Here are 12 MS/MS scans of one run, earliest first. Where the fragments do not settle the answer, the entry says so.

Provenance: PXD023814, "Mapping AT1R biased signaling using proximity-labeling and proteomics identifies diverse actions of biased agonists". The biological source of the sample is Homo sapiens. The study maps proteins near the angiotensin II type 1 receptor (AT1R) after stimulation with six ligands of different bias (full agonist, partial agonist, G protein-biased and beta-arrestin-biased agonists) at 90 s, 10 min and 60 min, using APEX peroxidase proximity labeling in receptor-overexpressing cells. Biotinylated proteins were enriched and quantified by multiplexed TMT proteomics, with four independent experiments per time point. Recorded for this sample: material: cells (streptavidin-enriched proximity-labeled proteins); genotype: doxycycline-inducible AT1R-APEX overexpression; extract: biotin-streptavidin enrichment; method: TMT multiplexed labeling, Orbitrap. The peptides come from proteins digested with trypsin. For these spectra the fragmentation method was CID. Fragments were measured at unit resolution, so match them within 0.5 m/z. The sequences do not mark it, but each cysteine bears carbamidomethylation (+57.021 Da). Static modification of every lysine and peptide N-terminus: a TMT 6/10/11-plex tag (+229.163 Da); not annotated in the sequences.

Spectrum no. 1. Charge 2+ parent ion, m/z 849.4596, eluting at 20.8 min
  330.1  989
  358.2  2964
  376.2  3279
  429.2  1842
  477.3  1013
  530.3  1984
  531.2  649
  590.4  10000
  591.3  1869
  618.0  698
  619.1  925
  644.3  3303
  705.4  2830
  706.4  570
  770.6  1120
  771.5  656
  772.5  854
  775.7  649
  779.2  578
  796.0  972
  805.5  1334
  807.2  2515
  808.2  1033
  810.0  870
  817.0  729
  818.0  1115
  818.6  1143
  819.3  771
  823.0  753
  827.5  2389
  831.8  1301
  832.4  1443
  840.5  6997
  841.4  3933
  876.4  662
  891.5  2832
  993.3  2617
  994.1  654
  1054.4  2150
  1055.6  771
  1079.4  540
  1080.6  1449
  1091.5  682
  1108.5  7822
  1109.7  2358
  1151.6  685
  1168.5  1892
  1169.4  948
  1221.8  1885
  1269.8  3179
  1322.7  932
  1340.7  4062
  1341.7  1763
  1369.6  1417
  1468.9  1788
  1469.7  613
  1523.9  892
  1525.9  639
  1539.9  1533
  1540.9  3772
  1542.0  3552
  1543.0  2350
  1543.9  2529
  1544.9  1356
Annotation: 376.2 -> y1 +K; 477.3 -> y2 +T; 590.4 -> y3 +L; 705.4 -> y4 +D; 891.5 -> y6 +GE; 1054.4 -> y7 +Y; 1168.5 -> y8 +N; 1269.8 -> y9 +T; 1340.7 -> y10 +A; 358.2 -> b1 +Q; 429.2 -> b2 +A; 530.3 -> b3 +T; 644.3 -> b4 +N; 807.2 -> b5 +Y; 1108.5 -> b8 +GED; 1151.6 -> y8-NH3; 1091.5 -> b8-NH3; 330.1 -> a1; 1322.7 -> b10 or y10-H2O; 840.5 -> prec-H2O^2; 531.2 -> b3 13C; 591.3 -> y3 13C; 706.4 -> y4 13C; 808.2 -> b5 13C; 1055.6 -> y7 13C; 1109.7 -> b8 13C; 1169.4 -> y8 13C; 1341.7 -> y10 13C
Ranking:
- QATNYGEDLTK - 99%

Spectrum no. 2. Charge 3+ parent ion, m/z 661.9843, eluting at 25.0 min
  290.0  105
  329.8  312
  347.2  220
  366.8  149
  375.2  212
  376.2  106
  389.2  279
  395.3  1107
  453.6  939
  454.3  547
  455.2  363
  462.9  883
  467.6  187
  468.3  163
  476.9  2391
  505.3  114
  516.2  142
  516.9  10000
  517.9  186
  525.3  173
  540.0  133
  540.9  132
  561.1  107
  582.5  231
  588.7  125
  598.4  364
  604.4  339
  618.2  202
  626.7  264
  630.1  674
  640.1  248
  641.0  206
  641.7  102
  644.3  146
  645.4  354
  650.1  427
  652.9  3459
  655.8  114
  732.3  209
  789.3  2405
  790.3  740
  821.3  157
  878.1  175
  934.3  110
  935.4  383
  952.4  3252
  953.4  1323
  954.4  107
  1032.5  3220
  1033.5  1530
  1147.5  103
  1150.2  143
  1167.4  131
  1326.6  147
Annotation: 389.2 -> y3 +VDR; 329.8 -> y6^2 +PGD; 1032.5 -> y10; 516.9 -> y10^2; 598.4 -> y11^2 +Y; 626.7 -> y12^2 +G; 732.3 -> b5; 395.3 -> b6^2 +G; 952.4 -> b7 +Y; 476.9 -> b7^2; 582.5 -> b10^2 +PGG; 1326.6 -> b11 +Y; 789.3 -> b6 or b14-H2O^2; 953.4 -> b7 13C; 1033.5 -> y10 13C
Ranking:
- GPAYNGYPGGYPGDVDR - 99%

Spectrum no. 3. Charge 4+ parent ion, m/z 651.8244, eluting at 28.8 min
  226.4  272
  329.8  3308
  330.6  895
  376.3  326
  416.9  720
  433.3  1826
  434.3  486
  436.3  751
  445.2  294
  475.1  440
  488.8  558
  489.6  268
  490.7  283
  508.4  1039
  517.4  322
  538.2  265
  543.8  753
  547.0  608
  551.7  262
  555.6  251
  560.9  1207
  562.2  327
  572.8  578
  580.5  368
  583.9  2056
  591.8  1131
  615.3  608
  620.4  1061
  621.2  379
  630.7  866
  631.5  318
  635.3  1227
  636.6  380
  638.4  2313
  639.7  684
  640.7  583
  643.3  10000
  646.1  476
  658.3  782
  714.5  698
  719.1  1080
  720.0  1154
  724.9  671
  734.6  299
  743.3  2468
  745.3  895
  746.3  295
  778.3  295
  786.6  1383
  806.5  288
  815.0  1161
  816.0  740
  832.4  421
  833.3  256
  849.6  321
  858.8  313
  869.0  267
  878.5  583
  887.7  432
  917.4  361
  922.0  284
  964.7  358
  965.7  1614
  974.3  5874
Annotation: 376.3 -> y1 +K; 433.3 -> y2 +G; 658.3 -> y4 +PQ; 329.8 -> y4^2; 583.9 -> y9^2; 743.3 -> y12^2 +GNF; 786.6 -> y13^2 +S; 815.0 -> y14^2 +G; 745.3 -> b5; 832.4 -> b6 +S; 720.0 -> b13^2; 974.3 -> b18^2; 560.9 -> b10^2 or y3; 434.3 -> y2 13C; 746.3 -> b5 13C; 833.3 -> b6 13C
Ranking:
- LSSEVSGSGSGNFGEEGNPQGK + a sodium ion in place of a proton (+21.982 Da) (site open) - 90%

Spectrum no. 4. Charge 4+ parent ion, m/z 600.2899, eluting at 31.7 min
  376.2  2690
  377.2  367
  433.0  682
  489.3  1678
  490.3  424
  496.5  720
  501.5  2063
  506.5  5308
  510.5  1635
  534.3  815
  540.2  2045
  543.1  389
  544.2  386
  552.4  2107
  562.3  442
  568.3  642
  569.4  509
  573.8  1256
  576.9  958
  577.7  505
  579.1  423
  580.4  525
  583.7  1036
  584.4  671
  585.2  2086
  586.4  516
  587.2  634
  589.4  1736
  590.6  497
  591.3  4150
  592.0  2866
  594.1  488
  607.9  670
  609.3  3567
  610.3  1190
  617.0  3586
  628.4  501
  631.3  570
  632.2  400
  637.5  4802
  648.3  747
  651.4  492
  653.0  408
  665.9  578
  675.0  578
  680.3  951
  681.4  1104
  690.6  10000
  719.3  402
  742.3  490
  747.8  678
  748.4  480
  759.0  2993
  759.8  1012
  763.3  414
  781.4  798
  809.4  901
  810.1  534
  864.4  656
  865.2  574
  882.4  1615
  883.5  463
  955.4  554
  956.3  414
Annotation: no ion series assigned
Ranking: no peptide assigned

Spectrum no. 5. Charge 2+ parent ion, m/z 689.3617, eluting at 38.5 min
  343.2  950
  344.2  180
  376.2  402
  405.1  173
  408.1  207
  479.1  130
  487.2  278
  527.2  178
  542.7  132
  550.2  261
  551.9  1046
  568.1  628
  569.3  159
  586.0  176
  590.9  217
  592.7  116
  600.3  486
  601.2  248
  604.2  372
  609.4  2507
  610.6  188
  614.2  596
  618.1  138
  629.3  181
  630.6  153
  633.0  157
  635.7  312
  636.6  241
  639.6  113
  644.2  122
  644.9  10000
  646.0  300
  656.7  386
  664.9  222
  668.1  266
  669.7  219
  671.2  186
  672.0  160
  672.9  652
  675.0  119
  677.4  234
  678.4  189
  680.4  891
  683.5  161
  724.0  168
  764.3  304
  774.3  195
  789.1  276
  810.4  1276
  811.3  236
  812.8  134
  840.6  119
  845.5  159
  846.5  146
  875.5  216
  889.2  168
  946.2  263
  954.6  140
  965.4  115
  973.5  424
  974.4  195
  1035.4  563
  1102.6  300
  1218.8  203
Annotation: 568.1 -> y5; 764.3 -> y7 +PV; 1035.4 -> y10 +PSS; 343.2 -> b1 +L; 810.4 -> b6; 973.5 -> b7 +Y; 1102.6 -> b8 +E; 550.2 -> y5-H2O; 680.4 -> prec-H2O^2; 569.3 -> y5 13C; 811.3 -> b6 13C; 974.4 -> b7 13C
Ranking:
- LPSSPVYEDAA - 99%

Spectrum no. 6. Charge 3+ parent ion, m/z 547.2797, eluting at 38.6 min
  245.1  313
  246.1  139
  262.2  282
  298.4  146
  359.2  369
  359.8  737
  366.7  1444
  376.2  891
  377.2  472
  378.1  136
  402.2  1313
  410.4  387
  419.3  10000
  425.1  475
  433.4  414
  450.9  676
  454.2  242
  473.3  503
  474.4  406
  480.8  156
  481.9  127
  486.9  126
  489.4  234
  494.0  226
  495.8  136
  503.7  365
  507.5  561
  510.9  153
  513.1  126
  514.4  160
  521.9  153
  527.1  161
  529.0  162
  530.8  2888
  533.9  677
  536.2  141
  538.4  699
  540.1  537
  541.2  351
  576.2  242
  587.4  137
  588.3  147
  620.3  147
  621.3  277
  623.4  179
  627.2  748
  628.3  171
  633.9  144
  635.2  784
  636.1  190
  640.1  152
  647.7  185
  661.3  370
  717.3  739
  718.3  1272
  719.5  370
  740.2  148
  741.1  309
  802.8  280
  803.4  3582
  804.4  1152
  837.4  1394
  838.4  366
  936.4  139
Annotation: 262.2 -> y2 +SR; 540.1 -> y4 +YD; 627.2 -> y5 +S; 837.4 -> y7 +PL; 419.3 -> y7^2; 635.2 -> b3 +FEE; 366.7 -> b4^2 +P; 803.4 -> b5 +A; 402.2 -> b5^2; 450.9 -> b6^2 +P; 245.1 -> y2-NH3; 359.2 -> y3-H2O; 628.3 -> y5 13C; 636.1 -> b3 13C; 804.4 -> b5 13C; 838.4 -> y7 13C
Ranking:
- FEEPAPLSYDSR - 99%

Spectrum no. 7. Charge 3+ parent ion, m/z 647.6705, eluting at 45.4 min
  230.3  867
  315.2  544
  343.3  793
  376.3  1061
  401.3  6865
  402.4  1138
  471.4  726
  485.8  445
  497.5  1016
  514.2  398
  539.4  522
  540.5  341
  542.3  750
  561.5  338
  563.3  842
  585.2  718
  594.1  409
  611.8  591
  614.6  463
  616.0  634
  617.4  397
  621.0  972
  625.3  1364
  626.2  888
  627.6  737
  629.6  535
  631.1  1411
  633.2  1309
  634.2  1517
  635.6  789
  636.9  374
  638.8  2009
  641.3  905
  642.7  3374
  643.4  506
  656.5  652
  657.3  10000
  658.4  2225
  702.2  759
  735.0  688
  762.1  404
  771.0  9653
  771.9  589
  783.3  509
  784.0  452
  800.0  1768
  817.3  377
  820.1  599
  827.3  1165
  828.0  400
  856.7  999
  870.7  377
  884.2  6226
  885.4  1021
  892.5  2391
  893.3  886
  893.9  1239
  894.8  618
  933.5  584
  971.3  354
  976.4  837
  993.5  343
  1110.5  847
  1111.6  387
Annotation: 401.3 -> y3 +ILR; 993.5 -> y8; 497.5 -> y8^2; 561.5 -> y9^2 +Q; 642.7 -> y10^2 +Y; 800.0 -> y14^2; 343.3 -> b1 +I; 471.4 -> b3 +GA; 542.3 -> b4 +A; 657.3 -> b5 +D; 638.8 -> b10^2; 771.0 -> b12^2 +QD[Cation:Na]; 827.3 -> b13^2 +I; 884.2 -> b14^2 +L; 976.4 -> y8-NH3; 315.2 -> a1; 402.4 -> y3 13C; 658.4 -> b5 13C
Ranking:
- IGAADYQPTEQDILR with a sodium ion in place of a proton (+21.982 Da); the site is not settled - 90%

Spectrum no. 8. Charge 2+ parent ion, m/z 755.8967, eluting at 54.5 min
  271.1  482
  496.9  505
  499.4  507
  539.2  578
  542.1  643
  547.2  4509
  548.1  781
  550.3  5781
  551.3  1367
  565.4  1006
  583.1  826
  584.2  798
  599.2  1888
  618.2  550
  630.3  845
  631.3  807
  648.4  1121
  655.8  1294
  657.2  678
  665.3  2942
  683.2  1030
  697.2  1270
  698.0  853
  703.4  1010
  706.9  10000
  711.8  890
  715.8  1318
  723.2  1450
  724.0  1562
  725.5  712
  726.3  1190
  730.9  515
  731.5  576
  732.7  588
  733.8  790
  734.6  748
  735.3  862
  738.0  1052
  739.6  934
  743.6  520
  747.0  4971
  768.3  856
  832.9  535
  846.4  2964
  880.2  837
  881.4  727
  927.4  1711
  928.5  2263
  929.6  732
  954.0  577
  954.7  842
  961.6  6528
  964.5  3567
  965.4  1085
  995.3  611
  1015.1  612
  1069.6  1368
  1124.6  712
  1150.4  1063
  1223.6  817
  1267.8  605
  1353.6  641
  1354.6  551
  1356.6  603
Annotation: 550.3 -> y4; 665.3 -> y5 +N[Deamidated]; 964.5 -> y8 +ALD; 1150.4 -> y10 +AD; 547.2 -> b3 +MAD; 618.2 -> b4 +A; 731.5 -> b5 +L; 846.4 -> b6 +D; 1124.6 -> b8 +N[Deamidated]Y; 1223.6 -> b9 +V; 271.1 -> y2-NH3; 747.0 -> prec-H2O^2; 548.1 -> b3 13C; 551.3 -> y4 13C; 965.4 -> y8 13C
Ranking:
- MADALDN[Deamidated]YVIR - 99%

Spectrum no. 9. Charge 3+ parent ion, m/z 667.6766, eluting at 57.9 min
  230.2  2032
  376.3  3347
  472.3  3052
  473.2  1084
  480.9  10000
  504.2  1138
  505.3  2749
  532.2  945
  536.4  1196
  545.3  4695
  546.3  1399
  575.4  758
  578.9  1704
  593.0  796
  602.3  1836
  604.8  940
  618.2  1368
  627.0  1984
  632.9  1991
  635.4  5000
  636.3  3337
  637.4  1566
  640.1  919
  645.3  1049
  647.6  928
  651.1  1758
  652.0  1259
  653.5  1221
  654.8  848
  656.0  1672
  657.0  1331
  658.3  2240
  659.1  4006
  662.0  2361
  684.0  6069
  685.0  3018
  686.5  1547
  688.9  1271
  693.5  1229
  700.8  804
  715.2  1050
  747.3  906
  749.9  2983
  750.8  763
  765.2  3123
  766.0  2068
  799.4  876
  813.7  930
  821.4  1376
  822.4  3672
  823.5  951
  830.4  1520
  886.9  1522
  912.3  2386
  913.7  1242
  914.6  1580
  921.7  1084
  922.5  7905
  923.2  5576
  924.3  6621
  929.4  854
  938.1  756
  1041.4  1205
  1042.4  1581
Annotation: 376.3 -> y1 +K; 504.2 -> y2 +Q; 635.4 -> y3 +M; 658.3 -> y9^2; 765.2 -> y11^2 +TL; 472.3 -> b2 +LE; 686.5 -> b4 +TL; 684.0 -> b10^2; 813.7 -> b12^2 +MQ; 545.3 -> a3 or y7^2; 662.0 -> prec-H2O^3; 473.2 -> b2 13C
Ranking:
- LETLPEEMGDMQK and a sodium ion in place of a proton (+21.982 Da), position not fixed by the fragments - 90%

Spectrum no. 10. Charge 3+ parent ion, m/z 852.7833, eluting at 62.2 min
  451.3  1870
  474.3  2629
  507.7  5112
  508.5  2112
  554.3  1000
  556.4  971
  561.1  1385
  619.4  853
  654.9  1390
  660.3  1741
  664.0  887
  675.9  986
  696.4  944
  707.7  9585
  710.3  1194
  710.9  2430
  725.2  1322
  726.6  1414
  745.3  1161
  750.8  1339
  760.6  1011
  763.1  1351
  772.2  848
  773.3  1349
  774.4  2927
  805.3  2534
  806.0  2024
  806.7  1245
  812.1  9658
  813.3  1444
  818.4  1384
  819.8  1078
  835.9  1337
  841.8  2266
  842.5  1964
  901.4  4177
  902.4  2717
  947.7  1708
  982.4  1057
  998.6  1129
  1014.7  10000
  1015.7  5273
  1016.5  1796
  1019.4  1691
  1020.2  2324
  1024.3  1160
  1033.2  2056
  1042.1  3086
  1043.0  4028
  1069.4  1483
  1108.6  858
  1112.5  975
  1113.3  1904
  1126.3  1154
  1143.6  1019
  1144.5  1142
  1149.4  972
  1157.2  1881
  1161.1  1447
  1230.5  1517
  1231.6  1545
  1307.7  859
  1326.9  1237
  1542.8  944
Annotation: 474.3 -> y5; 561.1 -> y6 +S; 818.4 -> y8 +EQ; 1143.6 -> y11 +PVE; 1230.5 -> y12 +S; 1542.8 -> y15 +PSQ; 660.3 -> b4; 773.3 -> b5 +I; 901.4 -> b6 +Q; 1014.7 -> b7 +L; 1326.9 -> b10 +PSQ; 707.7 -> b11^2 +S; 805.3 -> b13^2 +PV; 998.6 -> b16^2 +EEQ; 1042.1 -> b17^2 +S; 1126.3 -> b19^2 +PA; 1033.2 -> b17-H2O^2; 902.4 -> b6 13C; 1015.7 -> b7 13C
Ranking:
- VTTEIQLPSQSPVEEQSPASLS - 90%

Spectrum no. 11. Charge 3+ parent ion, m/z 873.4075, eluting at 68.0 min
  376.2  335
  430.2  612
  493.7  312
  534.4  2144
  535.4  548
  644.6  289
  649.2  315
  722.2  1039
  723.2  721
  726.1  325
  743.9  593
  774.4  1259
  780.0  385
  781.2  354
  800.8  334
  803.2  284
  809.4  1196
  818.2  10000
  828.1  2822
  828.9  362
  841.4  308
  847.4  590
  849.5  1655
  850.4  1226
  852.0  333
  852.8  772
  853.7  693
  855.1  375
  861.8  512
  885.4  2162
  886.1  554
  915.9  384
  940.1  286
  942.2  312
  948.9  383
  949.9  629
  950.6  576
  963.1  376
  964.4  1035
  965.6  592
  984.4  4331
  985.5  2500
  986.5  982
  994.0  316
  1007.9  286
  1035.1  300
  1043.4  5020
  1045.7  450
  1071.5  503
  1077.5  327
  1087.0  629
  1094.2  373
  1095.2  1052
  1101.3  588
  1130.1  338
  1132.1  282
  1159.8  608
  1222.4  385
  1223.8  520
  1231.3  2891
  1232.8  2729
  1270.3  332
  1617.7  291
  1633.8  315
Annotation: 376.2 -> y1 +K; 534.4 -> y3 +SA; 849.5 -> y6 +ISD; 986.5 -> y7 +D[Cation:Na]; 774.4 -> y11^2; 818.2 -> y12^2 +S; 948.9 -> y14^2 +FD; 1095.2 -> y16^2 +YE; 430.2 -> b2 +AE; 722.2 -> b4 +YE; 984.4 -> b6 +FD; 1071.5 -> b7 +S; 885.4 -> b12^2; 1043.4 -> b15^2 +ISD; 1617.7 -> y12-NH3; 1077.5 -> b16-H2O^2; 841.4 -> a5; 809.4 -> y12-NH3^2 or y12-H2O^2; 535.4 -> y3 13C
Ranking:
- AEYEFDSPYWDDISDSAK + a sodium ion in place of a proton (+21.982 Da) (site open) - 90%

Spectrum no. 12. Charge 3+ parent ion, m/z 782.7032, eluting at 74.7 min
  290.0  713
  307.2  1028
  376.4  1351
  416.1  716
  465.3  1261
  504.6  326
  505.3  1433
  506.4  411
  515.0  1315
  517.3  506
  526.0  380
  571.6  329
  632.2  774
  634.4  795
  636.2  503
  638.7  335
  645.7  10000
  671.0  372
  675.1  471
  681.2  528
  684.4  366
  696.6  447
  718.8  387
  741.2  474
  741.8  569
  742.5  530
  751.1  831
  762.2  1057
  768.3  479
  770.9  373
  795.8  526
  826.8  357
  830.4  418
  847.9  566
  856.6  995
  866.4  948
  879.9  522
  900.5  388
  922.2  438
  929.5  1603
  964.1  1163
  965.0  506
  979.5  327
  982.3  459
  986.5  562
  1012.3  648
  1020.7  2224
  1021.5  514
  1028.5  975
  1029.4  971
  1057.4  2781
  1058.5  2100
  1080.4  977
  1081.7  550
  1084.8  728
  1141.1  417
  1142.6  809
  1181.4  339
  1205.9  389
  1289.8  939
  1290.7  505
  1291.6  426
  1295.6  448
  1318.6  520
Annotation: 307.2 -> y2 +QC; 1057.4 -> y8; 1318.6 -> y10 +NF; 517.3 -> b3 +DTA; 830.4 -> b6 +QQG; 929.5 -> b7 +V; 465.3 -> b7^2; 1028.5 -> b8 +V; 515.0 -> b8^2; 1142.6 -> b9 +N; 1289.8 -> b10 +F; 645.7 -> b10^2; 964.1 -> b15^2; 1020.7 -> b16^2 +I; 1084.8 -> b17^2 +Q; 1058.5 -> y8 13C; 1290.7 -> b10 13C
Ranking:
- DTAQQGVVNFPYDDFIQC - 90%